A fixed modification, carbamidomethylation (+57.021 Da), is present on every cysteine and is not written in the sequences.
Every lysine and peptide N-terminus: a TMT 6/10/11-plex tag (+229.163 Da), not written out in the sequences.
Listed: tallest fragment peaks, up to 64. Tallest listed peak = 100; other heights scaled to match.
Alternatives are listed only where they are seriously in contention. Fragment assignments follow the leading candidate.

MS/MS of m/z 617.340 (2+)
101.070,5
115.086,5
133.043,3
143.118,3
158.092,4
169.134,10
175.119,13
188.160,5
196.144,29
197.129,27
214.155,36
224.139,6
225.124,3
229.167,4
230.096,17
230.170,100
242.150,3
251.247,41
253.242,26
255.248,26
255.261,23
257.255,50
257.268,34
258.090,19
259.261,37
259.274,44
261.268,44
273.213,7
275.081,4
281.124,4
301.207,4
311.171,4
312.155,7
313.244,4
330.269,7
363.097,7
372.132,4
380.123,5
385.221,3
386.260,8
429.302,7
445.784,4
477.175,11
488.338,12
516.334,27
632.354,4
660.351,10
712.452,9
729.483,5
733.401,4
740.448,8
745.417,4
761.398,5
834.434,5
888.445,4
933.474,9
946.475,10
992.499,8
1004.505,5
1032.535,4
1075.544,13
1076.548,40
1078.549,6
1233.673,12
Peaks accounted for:
* 175.119 = y1
* 933.474 = y10
* 301.207 = b1
* 660.351 = b5
* 761.398 = b6
* 946.475 = b9
* 158.092 = y1-NH3
* 385.221 = y4-NH3
* 273.213 = a1
* 632.354 = a5
* 733.401 = a6
* 1233.673 = precursor
* 230.170 = tag ion
Potential peptides:
* AGSTNTAGGLR [90%]
Formula: C47[13C]4H89N16[15N]O18
Calculated mass: 1232.6676 Da
Matched intensity: 20%
Cleavages seen: 5 of 10
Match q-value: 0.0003
Species: Mytilus galloprovincialis
Observed mass: 1232.665 Da
Order not fixed by the main ion series: G2-N5, A7-G9

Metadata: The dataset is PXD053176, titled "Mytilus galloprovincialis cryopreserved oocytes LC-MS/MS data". The sample comes from Mytilus galloprovincialis. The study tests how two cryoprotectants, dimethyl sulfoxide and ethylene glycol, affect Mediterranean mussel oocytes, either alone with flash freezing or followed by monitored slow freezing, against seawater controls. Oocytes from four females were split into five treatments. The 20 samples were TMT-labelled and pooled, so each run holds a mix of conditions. Protein extraction, acetone precipitation, TCEP reduction, iodoacetamide alkylation, trypsin digestion, TMT10plex labelling, multiplexing and pre-fractionation into 8 fractions; LC-ESI-MS/MS on an LTQ Orbitrap Elite. Sample details: material: oocytes; multiplexed conditions: seawater control, DMSO 1.5 M, ethylene glycol 1.5 M, each cryoprotectant with flash freezing or monitored slow freezing; fraction: 3. Proteins were proteolysed with trypsin. MS/MS acquired on LTQ Orbitrap Elite.